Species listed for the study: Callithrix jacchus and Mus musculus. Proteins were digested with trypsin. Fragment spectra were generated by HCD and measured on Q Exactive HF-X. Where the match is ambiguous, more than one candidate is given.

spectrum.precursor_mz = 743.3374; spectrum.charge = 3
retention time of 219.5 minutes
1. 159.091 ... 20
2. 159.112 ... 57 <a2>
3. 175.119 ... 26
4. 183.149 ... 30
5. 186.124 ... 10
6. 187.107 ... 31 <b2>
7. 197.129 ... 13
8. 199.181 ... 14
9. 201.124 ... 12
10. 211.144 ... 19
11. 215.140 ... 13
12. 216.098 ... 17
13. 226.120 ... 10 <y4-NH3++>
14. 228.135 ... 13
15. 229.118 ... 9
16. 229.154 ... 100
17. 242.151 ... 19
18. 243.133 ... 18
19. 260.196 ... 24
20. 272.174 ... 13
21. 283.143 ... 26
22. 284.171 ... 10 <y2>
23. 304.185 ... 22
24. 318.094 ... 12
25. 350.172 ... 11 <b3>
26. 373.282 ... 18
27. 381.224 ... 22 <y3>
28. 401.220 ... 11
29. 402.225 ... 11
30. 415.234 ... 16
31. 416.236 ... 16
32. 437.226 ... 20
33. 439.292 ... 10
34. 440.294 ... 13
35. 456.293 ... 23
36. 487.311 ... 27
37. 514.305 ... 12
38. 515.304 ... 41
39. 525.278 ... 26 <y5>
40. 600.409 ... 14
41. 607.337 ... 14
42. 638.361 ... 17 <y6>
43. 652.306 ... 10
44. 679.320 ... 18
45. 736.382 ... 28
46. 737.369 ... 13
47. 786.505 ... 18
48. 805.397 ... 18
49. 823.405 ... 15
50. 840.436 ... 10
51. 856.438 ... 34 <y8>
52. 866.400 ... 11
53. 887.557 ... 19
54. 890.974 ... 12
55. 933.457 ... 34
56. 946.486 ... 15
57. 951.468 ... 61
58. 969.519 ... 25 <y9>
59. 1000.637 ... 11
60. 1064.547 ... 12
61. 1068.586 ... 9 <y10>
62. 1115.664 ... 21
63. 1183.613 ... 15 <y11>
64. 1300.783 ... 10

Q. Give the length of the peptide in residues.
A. It has 20 residues.

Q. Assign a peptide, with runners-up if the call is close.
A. SVYFGDSC(cm)QDVLSMLGSPHK
Estimated probability: 99%
Looks chimeric with: WLHGLESQIQSDDYGKDLTSVNILLK [z=4] - 260.196 y2, 373.282 y3, 437.226 b3, 600.409 y5, 607.337 b5, 736.382 b6, 786.505 y7, 823.405 b7, 887.557 y8, 951.468 b8, 1000.637 y9, 1064.547 b9, 1115.664 y10, 1300.783 y12